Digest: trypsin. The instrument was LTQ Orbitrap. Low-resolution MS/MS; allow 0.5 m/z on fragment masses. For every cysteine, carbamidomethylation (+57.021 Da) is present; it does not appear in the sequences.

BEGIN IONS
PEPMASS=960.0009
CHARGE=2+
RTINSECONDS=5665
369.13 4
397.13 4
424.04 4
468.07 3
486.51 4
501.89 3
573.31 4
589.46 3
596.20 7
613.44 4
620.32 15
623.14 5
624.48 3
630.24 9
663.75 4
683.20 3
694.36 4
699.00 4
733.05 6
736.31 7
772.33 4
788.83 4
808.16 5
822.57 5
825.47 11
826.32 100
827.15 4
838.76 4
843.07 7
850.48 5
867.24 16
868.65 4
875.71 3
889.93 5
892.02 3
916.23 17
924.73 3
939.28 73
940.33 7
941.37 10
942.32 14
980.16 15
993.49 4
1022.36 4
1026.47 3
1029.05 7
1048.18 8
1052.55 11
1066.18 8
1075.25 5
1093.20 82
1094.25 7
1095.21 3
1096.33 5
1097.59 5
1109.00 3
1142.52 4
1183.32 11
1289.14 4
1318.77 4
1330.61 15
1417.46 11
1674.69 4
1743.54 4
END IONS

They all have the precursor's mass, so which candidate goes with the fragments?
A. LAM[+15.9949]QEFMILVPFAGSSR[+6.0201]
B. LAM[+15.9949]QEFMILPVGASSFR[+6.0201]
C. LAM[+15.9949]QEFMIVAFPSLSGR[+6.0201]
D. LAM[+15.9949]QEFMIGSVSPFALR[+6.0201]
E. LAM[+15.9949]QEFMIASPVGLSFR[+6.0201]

Choice B, LAM[+15.9949]QEFMILPVGASSFR[+6.0201]. Count the b and y ions that match: 11 for A, 14 for B, 8 for C, 8 for D and 9 for E.

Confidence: 0.99
Interpreted peaks:
  397.13 y3-H2O
  573.31 y5
  630.24 y6
  736.31 b6
  826.32 y8
  827.15 y8 13C
  867.24 b7
  939.28 y9
  940.33 y9 13C
  980.16 b8
  1052.55 y10
  1093.20 b9
  1094.25 b9 13C
  1183.32 y11
  1330.61 y12
  1417.46 b13